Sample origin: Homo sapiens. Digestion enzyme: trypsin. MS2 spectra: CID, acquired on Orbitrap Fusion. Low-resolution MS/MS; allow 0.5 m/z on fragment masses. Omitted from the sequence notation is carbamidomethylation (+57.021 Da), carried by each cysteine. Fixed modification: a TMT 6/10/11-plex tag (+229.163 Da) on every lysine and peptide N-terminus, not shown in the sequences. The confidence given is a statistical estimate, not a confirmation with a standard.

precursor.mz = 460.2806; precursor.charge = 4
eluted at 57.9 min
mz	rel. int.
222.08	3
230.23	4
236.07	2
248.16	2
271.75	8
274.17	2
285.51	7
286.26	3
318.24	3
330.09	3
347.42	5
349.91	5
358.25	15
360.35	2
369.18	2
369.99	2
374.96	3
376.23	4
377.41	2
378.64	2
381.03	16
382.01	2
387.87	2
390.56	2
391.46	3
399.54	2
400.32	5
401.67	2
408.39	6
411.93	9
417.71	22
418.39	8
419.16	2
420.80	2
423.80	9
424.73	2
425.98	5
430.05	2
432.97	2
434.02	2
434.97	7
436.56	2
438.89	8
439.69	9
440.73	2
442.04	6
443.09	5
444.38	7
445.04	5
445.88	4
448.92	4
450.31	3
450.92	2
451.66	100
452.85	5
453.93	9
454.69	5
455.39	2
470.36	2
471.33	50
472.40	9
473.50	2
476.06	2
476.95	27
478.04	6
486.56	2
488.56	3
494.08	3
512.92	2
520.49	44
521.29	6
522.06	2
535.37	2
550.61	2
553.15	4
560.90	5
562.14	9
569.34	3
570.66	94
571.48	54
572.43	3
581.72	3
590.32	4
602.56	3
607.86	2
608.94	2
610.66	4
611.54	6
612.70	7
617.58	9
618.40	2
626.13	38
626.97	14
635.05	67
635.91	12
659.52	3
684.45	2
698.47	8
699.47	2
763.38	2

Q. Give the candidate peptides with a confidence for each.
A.
1) QLVQTSHRPVSK (0.99)

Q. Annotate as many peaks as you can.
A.
* 358.25 = b1
* 376.23 = y1
* 381.03 = y8^3+
* 423.80 = y9^3+
* 471.33 = b2
* 472.40 = b2 isotope
* 476.95 = y6^2+
* 520.49 = y7^2+
* 570.66 = y8^2+
* 635.05 = y9^2+
* 659.52 = y4
* 698.47 = b4
* 699.47 = b4 isotope

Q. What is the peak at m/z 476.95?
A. Assignment for m/z 476.95: y6^2+, i.e. the last 6 residues (HRPVSK), charge 2+.

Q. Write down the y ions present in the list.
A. y1, y4, y6, y7, y8 and y9.

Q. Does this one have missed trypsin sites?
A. No missed sites.